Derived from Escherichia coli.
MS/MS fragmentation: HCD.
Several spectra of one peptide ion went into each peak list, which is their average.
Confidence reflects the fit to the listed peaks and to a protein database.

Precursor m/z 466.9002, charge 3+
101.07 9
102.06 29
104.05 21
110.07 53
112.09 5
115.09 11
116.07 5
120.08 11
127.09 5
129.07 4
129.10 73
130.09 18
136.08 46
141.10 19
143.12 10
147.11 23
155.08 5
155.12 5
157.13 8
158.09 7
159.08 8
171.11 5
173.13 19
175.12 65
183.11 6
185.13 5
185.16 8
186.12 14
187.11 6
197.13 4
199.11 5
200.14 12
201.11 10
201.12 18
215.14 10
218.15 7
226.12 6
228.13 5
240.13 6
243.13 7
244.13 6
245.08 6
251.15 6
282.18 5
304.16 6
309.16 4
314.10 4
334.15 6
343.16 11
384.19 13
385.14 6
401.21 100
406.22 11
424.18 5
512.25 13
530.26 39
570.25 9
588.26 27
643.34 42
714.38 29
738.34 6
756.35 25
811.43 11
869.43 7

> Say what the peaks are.
175.12 is y1, 304.16 is y2, 401.21 is y3, 201.11 is y3^2, 530.26 is y4, 643.34 is y5, 714.38 is y6, 811.43 is y7, 406.22 is y7^2, 186.12 is b2, 588.26 is b6, 343.16 is b7^2, 756.35 is b8, 869.43 is b9, 158.09 is y1-NH3, 384.19 is y3-NH3, 512.25 is y4-H2O, 570.25 is b6-H2O, 334.15 is b7-H2O^2, 738.34 is b8-H2O, 157.13 is internal AL-CO, 159.08 is internal SA, 185.13 is internal AL, 215.14 is internal LE-CO, 240.13 is internal APA, 243.13 is internal LE, 244.13 is internal KD, 245.08 is internal DE, 282.18 is internal PAL, 102.06 is imm(E), 112.09 is imm(R-NH3)

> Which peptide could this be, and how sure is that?
GKDESAPALEPER [0.99]

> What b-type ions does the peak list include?
b2, b6, b7, b8 and b9.